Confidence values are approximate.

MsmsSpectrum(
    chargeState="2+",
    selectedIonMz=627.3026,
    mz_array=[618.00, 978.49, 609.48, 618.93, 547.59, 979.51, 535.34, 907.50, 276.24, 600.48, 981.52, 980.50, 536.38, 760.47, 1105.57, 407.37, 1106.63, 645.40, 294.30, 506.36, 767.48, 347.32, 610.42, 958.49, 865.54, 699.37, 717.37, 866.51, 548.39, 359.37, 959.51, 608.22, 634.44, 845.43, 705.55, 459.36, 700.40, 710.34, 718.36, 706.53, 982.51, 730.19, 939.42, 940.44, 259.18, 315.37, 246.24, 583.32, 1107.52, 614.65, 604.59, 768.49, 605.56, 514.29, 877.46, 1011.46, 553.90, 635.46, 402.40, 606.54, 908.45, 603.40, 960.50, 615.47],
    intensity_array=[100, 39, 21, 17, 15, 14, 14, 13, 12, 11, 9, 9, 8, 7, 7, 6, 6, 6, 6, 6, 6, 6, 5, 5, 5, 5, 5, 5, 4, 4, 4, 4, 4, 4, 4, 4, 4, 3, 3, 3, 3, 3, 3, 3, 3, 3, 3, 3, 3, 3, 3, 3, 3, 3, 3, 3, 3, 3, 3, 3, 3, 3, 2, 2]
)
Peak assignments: y3 +PAK at 315.37; y4 +S at 402.40; y5 +G at 459.36; y6 +W at 645.40; y7 +D at 760.47; y8 +F at 907.50; y9 +A at 978.49; y10++ +Q at 553.90; b2 +FQ at 276.24; b3 +A at 347.32; b5 +FD at 609.48; b8 +WGS at 939.42; b2-NH3 at 259.18; a6 at 767.48; p-H2O++ at 618.00; b5 isotope at 610.42; y8 isotope at 908.45; y9 isotope at 979.51
Suggested sequence: FQAFDWGSPAK
Probability correct: 99%
Mods: none | Formula: C60H80N14O16 | Calculated monoisotopic mass: 1252.5877 Da | Matched intensity: 52% | Bond coverage: 8 of 10 | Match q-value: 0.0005

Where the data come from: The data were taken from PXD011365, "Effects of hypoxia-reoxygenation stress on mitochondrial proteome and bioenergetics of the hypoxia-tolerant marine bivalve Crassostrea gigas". The sample is from Magallana gigas. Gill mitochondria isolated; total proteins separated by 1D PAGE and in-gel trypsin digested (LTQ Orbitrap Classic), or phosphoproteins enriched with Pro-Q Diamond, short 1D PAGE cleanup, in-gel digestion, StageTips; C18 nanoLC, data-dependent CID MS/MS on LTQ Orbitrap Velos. Sample details: material: gill mitochondria; extract: phosphoprotein-enriched mitochondrial proteins. Enzyme: trypsin. Fragments were measured at unit resolution, so match them within 0.5 m/z.